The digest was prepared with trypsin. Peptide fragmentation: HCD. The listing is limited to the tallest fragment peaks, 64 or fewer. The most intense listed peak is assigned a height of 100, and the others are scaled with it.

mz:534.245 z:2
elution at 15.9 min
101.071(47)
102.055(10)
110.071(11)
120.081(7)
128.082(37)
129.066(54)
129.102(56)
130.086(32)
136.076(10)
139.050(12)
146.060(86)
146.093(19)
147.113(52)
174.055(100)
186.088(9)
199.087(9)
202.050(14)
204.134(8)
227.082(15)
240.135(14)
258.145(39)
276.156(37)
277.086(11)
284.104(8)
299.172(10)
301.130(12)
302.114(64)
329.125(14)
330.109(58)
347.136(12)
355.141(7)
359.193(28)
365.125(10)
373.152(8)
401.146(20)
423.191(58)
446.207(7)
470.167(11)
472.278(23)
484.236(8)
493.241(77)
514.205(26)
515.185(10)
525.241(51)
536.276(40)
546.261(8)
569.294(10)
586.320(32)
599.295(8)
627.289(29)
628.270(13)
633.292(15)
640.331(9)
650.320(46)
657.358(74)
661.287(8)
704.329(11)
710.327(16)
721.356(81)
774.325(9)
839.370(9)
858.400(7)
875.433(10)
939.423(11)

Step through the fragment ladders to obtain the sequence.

Precursor record: m/z 534.245 | charge 2+ | neutral mass 1066.475 Da.

Reading the y ions from the C-terminus, with water plus a proton (19.018) as the start:
y1 147.113: +128.095 = K
y2 276.156: +129.043 = E
y3 423.191: +147.035 = M(+15.99)
y4 536.276: +113.085 = L/I
y5 650.320: +114.044 = N
y6 721.356: +71.036 = A
y? 939.423: +218.067 = possibly A + M(+15.99), or M + S (order not shown)
End of the y ladder to MH+: 128.06 = Q

From these steps alone: Q<218.067>ANLM(ox)EK. I and L are not distinguished.

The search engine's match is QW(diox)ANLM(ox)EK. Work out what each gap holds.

Gap 218.067 -> W(diox) (218.069)
Peptide mass: 1066.475 Da (calculated).

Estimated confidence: 90%
Ion assignments: 101.07 (a1) | 102.06 (immonium E) | 129.10 (y1-H2O) | 130.09 (y1-NH3) | 147.11 (y1) | 186.09 (int. AN) | 258.15 (y2-H2O) | 276.16 (y2) | 277.09 (int. M(ox)E) | 299.17 (int. ANL) | 329.13 (b2-H2O) | 330.11 (b2-NH3) | 347.14 (b2) | 359.19 (y3-CH4SO) | 401.15 (b3-NH3) | 423.19 (y3) | 446.21 (int. ANLM(ox)) | 472.28 (y4-CH4SO) | 514.21 (b4-H2O) | 515.19 (b4-NH3) | 525.24 (prec-H2O++) | 536.28 (y4) | 586.32 (y5-CH4SO) | 627.29 (b5-H2O) | 628.27 (b5-NH3) | 633.29 (y5-NH3) | 650.32 (y5) | 657.36 (y6-CH4SO) | 704.33 (y6-NH3) | 721.36 (y6) | 774.33 (b6-H2O) | 875.43 (y7-CH4SO) | 939.42 (y7)